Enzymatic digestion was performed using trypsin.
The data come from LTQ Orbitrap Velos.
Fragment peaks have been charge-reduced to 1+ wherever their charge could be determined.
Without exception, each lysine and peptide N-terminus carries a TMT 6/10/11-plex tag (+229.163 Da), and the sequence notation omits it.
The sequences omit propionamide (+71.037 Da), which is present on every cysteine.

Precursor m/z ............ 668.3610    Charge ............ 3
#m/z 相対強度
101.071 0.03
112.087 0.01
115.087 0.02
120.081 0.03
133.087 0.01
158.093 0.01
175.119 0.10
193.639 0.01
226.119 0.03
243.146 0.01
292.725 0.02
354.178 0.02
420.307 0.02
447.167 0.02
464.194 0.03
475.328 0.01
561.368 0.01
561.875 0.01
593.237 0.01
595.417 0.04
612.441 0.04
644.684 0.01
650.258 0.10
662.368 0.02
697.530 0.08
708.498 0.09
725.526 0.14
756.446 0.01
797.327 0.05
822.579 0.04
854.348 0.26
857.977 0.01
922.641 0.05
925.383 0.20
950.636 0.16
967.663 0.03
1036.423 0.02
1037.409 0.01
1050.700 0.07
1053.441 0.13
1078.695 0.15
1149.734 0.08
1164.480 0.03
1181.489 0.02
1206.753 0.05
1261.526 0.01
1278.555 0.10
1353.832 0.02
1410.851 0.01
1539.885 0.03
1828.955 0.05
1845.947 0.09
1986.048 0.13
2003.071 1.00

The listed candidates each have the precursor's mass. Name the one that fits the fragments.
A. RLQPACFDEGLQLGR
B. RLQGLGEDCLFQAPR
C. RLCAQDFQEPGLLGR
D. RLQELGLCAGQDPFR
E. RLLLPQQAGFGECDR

Answer: E
Matched fragment ions of the b and y series: 3 for A, 3 for B, 3 for C, 4 for D and 21 for E.

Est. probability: 99%
Fragment assignments:
101.071  immonium Q
112.087  immonium R-17
120.081  immonium F
158.093  y1-17
175.119  y1
193.639  b1^2+
226.119  internal PQ
354.178  internal PQQ
447.167  y3-17
464.194  y3
593.237  y4
595.417  b3-17
612.441  b3
650.258  y5
697.530  a4
708.498  b4-17
725.526  b4
797.327  y6
822.579  b5
854.348  y7
922.641  a6
925.383  y8
950.636  b6
1036.423  y9-17
1050.700  a7
1053.441  y9
1078.695  b7
1149.734  b8
1164.480  y10-17
1206.753  b9
1261.526  y11-17
1278.555  y11
1353.832  b10
1410.851  b11
1539.885  b12
1828.955  b14
2003.071  p